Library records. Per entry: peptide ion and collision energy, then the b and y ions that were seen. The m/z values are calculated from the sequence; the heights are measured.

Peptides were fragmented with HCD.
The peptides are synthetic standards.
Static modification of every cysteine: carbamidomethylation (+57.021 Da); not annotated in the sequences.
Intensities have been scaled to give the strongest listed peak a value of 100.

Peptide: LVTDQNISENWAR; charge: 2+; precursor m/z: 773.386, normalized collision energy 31
1432.682;1 [y(12)]
1333.613;55 [y(11)]
1232.565;25 [y(10)]
1117.538;23 [y(9)]
989.480;42 [y(8)]
875.437;35 [y(7)]
784.420;4 [b(7)]
762.353;100 [y(6)]
675.321;13 [y(5)]
671.336;6 [b(6)]
667.310;4 [y(11)²⁺]
559.273;5 [y(9)²⁺]
557.293;3 [b(5)]
546.278;16 [y(4)]
432.235;7 [y(3)]
429.234;4 [b(4)]
314.207;7 [b(3)]
246.156;9 [y(2)]
213.160;33 [b(2)]
175.119;9 [y(1)]

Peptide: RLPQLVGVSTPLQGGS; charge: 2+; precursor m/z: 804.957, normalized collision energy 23
1339.722;11 [y(14)]
1261.763;27 [b(12)]
1114.610;5 [y(12)]
1051.626;100 [b(10)]
1001.526;11 [y(11)]
950.578;13 [b(9)]
902.458;45 [y(10)]
863.546;37 [b(8)]
845.436;4 [y(9)]
764.478;8 [b(7)]
752.436;25 [b(15)²⁺]
746.368;18 [y(8)]
707.456;70 [b(6)]
695.414;37 [b(13)²⁺]
659.336;14 [y(7)]
631.385;4 [b(12)²⁺]
608.388;12 [b(5)]
558.288;93 [y(6)]
526.317;3 [b(10)²⁺]
495.304;7 [b(4)]
348.151;28 [y(4)]
270.192;21 [b(2)]
163.071;3 [y(2)]

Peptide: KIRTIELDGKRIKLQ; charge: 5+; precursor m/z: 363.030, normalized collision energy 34
957.584;4 [y(8)]
776.488;2 [b(13)²⁺]
741.462;14 [b(6)]
712.441;5 [b(12)²⁺]
707.425;2 [y(12)²⁺]
657.441;6 [y(5)]
656.901;2 [y(11)²⁺]
612.419;9 [b(5)]
600.359;5 [y(10)²⁺]
577.848;2 [b(10)²⁺]
535.838;9 [y(9)²⁺]
523.986;2 [y(13)³⁺]
501.340;4 [y(4)]
499.335;8 [b(4)]
479.296;36 [y(8)²⁺]
475.296;2 [b(12)³⁺]
438.270;14 [y(11)³⁺]
427.777;4 [b(7)²⁺]
421.782;64 [y(7)²⁺]
398.287;20 [b(3)]
393.271;15 [y(6)²⁺]
371.235;61 [b(6)²⁺]
329.224;12 [y(5)²⁺]
306.713;23 [b(5)²⁺]
281.524;49 [y(7)³⁺]
262.517;1 [y(6)³⁺]
260.160;28 [y(2)]
250.171;19 [b(4)²⁺]
242.186;12 [b(2)]
199.647;1 [b(3)²⁺]
167.117;8 [b(4)³⁺]
147.076;100 [y(1)]